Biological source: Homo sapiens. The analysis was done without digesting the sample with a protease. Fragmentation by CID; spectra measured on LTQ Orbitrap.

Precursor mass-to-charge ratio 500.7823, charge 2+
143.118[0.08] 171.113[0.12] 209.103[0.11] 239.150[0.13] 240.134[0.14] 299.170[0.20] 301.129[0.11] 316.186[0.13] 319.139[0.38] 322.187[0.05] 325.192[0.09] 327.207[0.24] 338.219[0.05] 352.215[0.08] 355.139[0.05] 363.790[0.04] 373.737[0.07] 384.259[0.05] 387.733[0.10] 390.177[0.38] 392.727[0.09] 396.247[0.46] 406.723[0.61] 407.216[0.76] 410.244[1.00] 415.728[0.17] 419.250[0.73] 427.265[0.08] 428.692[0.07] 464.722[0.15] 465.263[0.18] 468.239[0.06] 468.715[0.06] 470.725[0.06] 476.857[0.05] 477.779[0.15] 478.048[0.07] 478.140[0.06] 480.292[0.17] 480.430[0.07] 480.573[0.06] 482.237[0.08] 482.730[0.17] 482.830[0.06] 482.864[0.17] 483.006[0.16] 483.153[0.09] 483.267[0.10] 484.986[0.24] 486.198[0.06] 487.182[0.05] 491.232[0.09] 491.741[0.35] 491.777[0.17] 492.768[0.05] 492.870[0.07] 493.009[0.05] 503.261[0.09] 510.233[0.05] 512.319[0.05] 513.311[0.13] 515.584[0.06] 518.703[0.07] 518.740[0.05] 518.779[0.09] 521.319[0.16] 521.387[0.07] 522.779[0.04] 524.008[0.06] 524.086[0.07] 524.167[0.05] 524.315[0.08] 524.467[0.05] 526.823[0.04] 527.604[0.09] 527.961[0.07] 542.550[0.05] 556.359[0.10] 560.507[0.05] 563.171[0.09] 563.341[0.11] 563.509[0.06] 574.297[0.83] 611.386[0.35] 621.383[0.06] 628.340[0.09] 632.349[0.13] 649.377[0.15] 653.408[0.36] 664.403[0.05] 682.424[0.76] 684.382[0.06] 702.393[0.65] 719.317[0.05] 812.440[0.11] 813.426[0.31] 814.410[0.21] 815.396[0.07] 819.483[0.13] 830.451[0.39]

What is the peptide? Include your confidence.
AVQKAIAHY (prob. 0.99)

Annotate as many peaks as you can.
y2 at 319.139 | y3 at 390.177 | y4 at 503.261 | y5 at 574.297 | y6 at 702.393 | y7 at 830.451 | y7^2 at 415.728 | y8^2 at 465.263 | b2 at 171.113 | b3 at 299.170 | b4 at 427.265 | b6 at 611.386 | b7 at 682.424 | b8 at 819.483 | b8^2 at 410.244 | y2-H2O at 301.129 | y7-NH3 at 813.426 | y7-NH3^2 at 407.216 | b5-H2O at 480.292 | a2 at 143.118 | precursor-H2O^2 at 491.777 | int AH at 209.103 | int IAH at 322.187 | int KAIA at 384.259